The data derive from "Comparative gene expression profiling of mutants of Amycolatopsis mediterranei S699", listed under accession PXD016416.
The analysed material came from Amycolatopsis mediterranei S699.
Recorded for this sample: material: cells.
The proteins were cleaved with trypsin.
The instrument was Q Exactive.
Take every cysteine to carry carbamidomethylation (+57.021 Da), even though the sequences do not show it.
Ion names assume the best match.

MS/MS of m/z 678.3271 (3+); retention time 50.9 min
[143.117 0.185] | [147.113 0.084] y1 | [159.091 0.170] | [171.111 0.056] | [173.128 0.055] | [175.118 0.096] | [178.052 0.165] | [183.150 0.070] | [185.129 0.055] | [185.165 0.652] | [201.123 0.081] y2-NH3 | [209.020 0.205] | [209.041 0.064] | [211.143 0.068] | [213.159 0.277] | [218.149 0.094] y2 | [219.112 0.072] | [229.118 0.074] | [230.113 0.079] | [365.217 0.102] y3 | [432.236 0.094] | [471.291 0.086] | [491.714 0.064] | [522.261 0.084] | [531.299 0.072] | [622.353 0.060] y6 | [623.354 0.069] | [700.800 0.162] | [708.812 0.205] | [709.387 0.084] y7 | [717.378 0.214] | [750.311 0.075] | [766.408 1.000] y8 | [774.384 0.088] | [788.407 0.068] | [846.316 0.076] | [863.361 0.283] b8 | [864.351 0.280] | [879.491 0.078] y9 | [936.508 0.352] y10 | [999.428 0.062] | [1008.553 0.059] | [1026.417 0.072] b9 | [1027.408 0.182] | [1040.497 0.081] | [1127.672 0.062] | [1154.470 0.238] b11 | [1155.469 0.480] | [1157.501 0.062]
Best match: GRYEENGGYAGIGSGSLFAK
Estimated probability: 99%
Monoisotopic mass: 2031.9650 Da
Share of listed intensity explained: 34%
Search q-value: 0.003
Neutral mass: 2031.959 Da
Order taken from the database: G1-G8, G15-L17